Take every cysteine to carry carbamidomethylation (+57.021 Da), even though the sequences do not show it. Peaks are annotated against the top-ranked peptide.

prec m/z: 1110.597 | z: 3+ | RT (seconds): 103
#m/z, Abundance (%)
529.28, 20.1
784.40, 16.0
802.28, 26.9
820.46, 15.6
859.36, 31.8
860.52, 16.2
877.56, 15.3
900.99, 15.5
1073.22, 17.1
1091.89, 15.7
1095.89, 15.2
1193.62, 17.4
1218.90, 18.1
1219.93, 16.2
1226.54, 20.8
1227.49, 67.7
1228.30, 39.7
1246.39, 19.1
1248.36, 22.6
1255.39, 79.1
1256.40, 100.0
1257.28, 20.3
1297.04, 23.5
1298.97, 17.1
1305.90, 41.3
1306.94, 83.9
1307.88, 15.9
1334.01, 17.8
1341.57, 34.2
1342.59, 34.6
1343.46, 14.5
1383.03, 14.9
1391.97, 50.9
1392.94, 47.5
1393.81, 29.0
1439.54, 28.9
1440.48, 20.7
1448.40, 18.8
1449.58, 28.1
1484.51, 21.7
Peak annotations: {"y23++": 1227.49, "y24++ +G": 1255.39, "y25++ +T": 1305.90, "y26++ +A": 1341.57, "y29++ +ALT": 1484.51, "b9": 820.46, "b10 +G": 877.56, "b9-H2O": 802.28, "b10-H2O": 859.36, "y5 or b6-H2O": 529.28}
Candidate sequences:
1. M[+15.9949]GSAALTATGPVLN[+0.9840]VLPLAINLHATEDLPTLAK	uncertain, 40%
2. M[+15.9949]GSAALTATGPVLNVLPLAIN[+0.9840]LHATEDLPTLAK	outside chance, 20%
3. M[+15.9949]GSAALTATGPVLNVLPLAINLHATEDLPTLAK with an M+1 precursor	outside chance, 15%
Observed mass: 3328.769 Da

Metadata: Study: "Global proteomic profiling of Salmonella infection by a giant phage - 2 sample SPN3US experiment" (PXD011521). Proteolysis was carried out with trypsin. Mass spectrometer used: LTQ Orbitrap Velos. Fragment masses are of low resolution, good to about 0.5 m/z.